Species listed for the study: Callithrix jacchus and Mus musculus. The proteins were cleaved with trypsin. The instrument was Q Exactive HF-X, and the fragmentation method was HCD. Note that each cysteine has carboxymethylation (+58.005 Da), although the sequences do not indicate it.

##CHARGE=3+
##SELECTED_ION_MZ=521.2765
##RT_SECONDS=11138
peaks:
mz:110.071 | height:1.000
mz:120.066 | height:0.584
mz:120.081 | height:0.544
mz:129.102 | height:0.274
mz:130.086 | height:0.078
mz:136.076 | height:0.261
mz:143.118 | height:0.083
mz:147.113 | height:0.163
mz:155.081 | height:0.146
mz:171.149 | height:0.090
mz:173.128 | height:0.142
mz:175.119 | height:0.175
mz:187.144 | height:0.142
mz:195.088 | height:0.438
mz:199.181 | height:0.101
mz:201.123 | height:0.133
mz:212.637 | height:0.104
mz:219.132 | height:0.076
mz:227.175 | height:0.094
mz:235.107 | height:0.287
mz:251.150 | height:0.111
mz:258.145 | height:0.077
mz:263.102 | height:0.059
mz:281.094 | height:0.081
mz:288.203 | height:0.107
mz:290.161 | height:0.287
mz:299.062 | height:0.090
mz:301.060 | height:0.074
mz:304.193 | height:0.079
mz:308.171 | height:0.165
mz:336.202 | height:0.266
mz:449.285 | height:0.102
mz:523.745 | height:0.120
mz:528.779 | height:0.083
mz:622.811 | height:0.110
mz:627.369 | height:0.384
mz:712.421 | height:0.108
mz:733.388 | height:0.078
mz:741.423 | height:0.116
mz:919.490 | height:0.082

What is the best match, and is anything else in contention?
VVHLLNDQHMGVVT, 0.99

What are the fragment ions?
imm(H) = 110.071, y1 = 120.066, a2 = 171.149, y2-H2O = 201.123, y2 = 219.132, b3 = 336.202, b4 = 449.285, b9²⁺ = 528.779, b11²⁺ = 622.811, b8 = 919.490

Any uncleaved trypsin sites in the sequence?
No, none.

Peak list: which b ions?
b3, b4, b8, b9 and b11.

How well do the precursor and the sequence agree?
We calculate m/z 521.2767, so the error is -0.4 ppm.

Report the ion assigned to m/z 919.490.
The signal at m/z 919.490 corresponds to b8, namely the first 8 residues (VVHLLNDQ), charge 1+.